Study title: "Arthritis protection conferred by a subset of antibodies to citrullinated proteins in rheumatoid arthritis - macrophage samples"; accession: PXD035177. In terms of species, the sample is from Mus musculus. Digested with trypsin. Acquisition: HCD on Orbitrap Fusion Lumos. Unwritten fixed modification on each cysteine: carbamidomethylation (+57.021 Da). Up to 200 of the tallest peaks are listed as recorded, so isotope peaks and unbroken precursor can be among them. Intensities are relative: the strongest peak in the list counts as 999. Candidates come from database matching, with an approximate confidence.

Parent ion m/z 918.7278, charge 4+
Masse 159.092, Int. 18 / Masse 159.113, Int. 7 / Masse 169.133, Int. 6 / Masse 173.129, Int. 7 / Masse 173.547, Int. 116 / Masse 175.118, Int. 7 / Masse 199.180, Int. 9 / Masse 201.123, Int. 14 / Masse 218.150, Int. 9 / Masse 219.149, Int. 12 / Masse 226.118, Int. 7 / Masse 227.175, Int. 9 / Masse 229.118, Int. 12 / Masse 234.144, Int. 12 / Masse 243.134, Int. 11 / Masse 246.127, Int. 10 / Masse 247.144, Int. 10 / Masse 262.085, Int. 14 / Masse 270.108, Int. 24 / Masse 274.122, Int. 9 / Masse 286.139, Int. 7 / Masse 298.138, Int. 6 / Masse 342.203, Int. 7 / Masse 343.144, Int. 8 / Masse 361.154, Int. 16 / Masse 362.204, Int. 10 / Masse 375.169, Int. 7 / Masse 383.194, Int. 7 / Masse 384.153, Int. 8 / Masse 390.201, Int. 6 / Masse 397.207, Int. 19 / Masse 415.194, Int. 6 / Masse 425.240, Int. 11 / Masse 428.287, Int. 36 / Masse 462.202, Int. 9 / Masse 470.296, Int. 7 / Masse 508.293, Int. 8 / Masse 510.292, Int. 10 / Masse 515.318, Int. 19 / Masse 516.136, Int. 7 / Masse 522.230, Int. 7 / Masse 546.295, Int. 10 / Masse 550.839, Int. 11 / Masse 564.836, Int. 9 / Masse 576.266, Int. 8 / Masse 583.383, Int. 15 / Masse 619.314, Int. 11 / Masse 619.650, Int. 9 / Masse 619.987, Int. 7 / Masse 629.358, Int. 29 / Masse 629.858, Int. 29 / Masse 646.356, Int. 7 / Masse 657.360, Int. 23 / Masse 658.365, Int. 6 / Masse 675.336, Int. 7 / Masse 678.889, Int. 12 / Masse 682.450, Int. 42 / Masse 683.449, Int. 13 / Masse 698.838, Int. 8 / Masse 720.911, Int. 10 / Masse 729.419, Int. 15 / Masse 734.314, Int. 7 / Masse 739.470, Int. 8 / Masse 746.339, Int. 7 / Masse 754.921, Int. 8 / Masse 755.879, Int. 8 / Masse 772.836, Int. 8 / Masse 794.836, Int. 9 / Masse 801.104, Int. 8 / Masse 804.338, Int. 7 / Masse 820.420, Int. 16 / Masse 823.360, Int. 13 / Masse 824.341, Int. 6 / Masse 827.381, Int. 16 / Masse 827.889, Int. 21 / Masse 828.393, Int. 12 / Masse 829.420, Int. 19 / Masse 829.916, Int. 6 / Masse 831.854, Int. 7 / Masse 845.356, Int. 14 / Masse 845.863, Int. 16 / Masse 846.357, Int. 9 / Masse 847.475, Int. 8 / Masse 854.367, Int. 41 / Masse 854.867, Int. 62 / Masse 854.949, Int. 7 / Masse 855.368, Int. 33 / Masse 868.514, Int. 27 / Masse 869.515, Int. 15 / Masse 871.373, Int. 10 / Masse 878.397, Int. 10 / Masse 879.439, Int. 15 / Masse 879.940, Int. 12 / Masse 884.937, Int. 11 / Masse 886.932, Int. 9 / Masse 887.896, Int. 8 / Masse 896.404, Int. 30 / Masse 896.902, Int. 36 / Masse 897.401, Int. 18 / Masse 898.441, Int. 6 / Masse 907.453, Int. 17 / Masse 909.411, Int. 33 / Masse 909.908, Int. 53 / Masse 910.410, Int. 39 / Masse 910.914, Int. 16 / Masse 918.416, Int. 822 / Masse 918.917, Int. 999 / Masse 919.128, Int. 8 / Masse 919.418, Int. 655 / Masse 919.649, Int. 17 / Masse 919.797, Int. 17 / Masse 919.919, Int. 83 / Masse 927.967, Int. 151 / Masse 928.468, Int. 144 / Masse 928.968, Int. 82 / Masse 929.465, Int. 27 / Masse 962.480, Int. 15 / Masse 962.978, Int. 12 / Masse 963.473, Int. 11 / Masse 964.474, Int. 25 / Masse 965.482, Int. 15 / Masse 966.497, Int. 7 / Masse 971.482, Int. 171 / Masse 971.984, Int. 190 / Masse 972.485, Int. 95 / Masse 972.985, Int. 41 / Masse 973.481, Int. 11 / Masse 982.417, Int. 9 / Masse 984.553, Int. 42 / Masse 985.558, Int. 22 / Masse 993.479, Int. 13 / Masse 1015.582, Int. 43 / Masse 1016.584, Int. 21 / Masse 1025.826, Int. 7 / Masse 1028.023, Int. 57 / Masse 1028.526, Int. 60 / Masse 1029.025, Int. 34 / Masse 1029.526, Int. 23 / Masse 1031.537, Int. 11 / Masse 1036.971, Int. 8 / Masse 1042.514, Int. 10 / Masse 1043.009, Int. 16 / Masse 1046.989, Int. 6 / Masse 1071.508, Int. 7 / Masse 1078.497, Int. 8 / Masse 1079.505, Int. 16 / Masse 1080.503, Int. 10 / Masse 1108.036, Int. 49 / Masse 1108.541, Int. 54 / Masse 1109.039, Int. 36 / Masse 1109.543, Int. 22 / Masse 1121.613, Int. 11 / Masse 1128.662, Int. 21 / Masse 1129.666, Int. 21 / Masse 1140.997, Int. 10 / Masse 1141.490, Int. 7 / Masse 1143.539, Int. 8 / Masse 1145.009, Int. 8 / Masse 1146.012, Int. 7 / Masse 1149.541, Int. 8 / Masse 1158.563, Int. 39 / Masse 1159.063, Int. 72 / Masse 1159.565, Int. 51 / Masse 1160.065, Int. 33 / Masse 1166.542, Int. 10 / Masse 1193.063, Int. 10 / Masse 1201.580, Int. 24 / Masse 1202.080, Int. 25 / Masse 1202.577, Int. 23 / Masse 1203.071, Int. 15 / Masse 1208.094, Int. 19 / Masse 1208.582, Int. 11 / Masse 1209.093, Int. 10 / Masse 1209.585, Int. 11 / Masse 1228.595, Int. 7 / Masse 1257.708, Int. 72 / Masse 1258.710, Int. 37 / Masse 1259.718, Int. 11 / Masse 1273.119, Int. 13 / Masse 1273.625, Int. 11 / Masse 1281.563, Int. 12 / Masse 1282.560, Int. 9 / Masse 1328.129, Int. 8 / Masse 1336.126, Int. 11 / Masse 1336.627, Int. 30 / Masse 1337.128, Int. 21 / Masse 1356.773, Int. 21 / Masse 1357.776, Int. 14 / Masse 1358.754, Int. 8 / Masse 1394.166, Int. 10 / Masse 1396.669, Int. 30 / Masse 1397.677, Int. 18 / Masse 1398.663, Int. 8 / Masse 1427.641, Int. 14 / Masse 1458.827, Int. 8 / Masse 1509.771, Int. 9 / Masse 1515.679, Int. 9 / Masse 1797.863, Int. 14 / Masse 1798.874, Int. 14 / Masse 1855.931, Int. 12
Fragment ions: 199.180 -> a2+, 201.123 -> y2-NH3+, 218.150 -> y2+, 226.118 -> int(PQ), 227.175 -> b2+, 229.118 -> int(LD), 243.134 -> int(LE), 246.127 -> int(CI-CO), 262.085 -> int(TC), 274.122 -> int(CI), 286.139 -> int(VGE), 342.203 -> b3+, 343.144 -> int(VTC-H2O), 361.154 -> int(VTC), 375.169 -> int(TCI), 390.201 -> int(EFL), 428.287 -> y4+, 462.202 -> int(TCIS), 470.296 -> b4+, 508.293 -> b9++, 515.318 -> y5+, 564.836 -> b10++, 583.383 -> b5+, 629.358 -> b11++, 629.858 -> b11++ M+1, 646.356 -> y6+, 678.889 -> b12++, 682.450 -> b6+, 683.449 -> b6+ M+1, 698.838 -> y12++, 729.419 -> b13++, 734.314 -> int(PTFICD), 739.470 -> b7+, 868.514 -> b8+, 869.515 -> b8+ M+1, 879.439 -> y15++, 879.940 -> y15++ M+1, 927.967 -> y16++, 928.468 -> y16++ M+1, 928.968 -> y16++ M+2, 929.465 -> y16++ M+3, 962.480 -> y17-H2O++, 962.978 -> y17-H2O++ M+1, 963.473 -> y17-H2O++ M+2, 971.482 -> y17++, 971.984 -> y17++ M+1, 972.485 -> y17++ M+2, 972.985 -> y17++ M+3, 984.553 -> y9+, 985.558 -> y9+ M+1, 1015.582 -> b9+, 1016.584 -> b9+ M+1, 1028.023 -> y18++, 1028.526 -> y18++ M+1, 1029.025 -> y18++ M+2, 1029.526 -> y18++ M+3, 1108.036 -> y19++, 1108.541 -> y19++ M+1, 1109.039 -> y19++ M+2, 1109.543 -> y19++ M+3, 1121.613 -> y10+, 1128.662 -> b10+, 1129.666 -> b10+ M+1, 1158.563 -> y20++, 1159.063 -> y20++ M+1, 1159.565 -> y20++ M+2, 1160.065 -> y20++ M+3, 1208.094 -> y21++, 1257.708 -> b11+, 1258.710 -> b11+ M+1, 1259.718 -> b11+ M+2, 1356.773 -> b12+, 1357.776 -> b12+ M+1, 1396.669 -> y12+, 1397.677 -> y12+ M+1
Possible sequences:
  LLDKLVGEFLEVTCISPTFICDHPQIMSPLAK [confident, 99%]
Elemental formula: C166H267N39O48S3
Backbone bonds with an ion: 23 of 31
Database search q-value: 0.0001
Protein match: Lysine--tRNA ligase (Kars1, Q99MN1)
Protein's organism: Mus musculus